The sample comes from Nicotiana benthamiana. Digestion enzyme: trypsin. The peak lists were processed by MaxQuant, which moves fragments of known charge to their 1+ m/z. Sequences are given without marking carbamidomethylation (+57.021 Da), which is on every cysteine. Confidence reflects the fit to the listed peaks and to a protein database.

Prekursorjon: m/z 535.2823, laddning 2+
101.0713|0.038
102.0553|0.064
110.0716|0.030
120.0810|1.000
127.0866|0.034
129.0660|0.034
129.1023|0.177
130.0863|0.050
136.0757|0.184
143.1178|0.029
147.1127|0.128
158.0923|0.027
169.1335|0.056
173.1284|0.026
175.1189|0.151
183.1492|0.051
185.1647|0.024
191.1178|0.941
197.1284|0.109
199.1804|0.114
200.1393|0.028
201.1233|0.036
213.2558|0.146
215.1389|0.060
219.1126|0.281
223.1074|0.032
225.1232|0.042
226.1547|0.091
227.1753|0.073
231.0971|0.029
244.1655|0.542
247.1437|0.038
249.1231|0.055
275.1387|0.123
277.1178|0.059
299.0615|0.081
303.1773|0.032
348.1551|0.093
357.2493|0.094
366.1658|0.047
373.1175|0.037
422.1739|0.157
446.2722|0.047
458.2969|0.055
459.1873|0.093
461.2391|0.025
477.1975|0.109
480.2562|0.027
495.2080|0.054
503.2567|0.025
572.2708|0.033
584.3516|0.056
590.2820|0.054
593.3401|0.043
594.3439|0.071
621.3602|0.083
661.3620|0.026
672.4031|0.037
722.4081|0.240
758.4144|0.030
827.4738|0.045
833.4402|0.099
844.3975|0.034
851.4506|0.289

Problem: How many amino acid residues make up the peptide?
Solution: 9 amino acid residues.

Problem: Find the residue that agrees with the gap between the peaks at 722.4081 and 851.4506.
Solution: A difference of 129.0425 is observed; it matches glutamate (E), residue mass 129.0426.

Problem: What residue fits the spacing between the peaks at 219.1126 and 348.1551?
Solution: Gap 129.0425: glutamate (E), residue mass 129.0426.

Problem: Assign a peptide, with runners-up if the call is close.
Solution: AFETYTLPK
Estimated confidence: very strong

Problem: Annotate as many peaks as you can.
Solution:
| m/z | ion |
|---|---|
| 120.0810 | imm. F |
| 191.1178 | a2 |
| 244.1655 | y2 |
| 851.4506 | y7 |
| 219.1126 | b2 |
| 722.4081 | y6 |
| 136.0757 | imm. Y |
| 129.1023 | y1-18 |
| 147.1127 | y1 |
| 197.1284 | int(TL-18) |
| 833.4402 | y7-18 |
| 357.2493 | y3 |
| 348.1551 | b3 |
| 226.1547 | y2-18 |
| 621.3602 | y5 |
| 102.0553 | imm. E |
| 215.1389 | int(TL) |
| 277.1178 | int(FE) |
| 458.2969 | y4 |
| 249.1231 | int(FE-28) |
| 495.2080 | int(ETYT) |
| 130.0863 | y1-17 |
| 366.1658 | int(TYT) |
| 231.0971 | int(ET) |

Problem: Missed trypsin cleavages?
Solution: Missed sites: 0.

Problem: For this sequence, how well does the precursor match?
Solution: The calculated m/z comes out at 535.2819, for an error of +0.8 ppm.

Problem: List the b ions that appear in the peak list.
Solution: b2 and b3.